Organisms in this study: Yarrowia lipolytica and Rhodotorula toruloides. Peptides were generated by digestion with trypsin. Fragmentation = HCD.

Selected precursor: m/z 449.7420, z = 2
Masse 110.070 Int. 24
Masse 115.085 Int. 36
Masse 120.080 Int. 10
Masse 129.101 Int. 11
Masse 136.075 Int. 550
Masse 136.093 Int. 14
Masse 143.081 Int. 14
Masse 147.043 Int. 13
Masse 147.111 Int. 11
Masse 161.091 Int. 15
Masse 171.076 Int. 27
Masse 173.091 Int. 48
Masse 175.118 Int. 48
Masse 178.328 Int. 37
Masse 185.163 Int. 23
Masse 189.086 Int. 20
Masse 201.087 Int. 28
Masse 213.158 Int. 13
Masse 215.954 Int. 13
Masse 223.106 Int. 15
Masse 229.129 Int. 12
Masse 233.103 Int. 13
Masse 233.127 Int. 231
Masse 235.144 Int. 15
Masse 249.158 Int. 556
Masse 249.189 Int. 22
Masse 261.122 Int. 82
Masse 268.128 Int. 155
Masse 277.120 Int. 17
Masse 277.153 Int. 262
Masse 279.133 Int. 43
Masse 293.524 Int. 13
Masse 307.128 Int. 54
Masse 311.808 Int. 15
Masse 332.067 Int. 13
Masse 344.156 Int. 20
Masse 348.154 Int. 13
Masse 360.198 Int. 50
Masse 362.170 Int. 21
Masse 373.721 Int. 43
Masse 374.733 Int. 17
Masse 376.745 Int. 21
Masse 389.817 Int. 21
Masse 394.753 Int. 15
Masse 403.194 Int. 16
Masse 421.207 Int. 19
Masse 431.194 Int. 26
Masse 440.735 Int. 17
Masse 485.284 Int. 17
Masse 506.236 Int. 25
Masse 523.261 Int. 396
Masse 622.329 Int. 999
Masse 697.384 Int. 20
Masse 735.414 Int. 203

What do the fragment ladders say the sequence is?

Neutral precursor mass: 897.469 Da, from m/z 449.7420 at charge 2+.

y ladder (C-terminus first), start = water + proton (19.018):
y1 175.118: +156.100 = R
y3 360.198: +185.080 = perhaps A + N, or G + Q (order unknown)
y4 523.261: +163.063 = Y
y5 622.329: +99.068 = V
y6 735.414: +113.085 = L/I
Last y -> MH+ (whole peptide): 163.06 = Y

That gives YLVY<gap 185.080>R; these steps do not settle the rest. L = Leu or Ile.

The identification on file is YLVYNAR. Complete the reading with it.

185.080 Da is NA, whose residues add up to 185.080.
Peptide mass: 897.471 Da (calculated).

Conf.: 99%
Fragment matches: y5 622.329; a2 249.158; imm. Y 136.075; y4 523.261; b2 277.153; y6 735.414; y3 360.198; y1 175.118; y4-NH3 506.236; int LV-CO 185.163; p-H2O++ 440.735; int LV 213.158; y2-NH3 229.129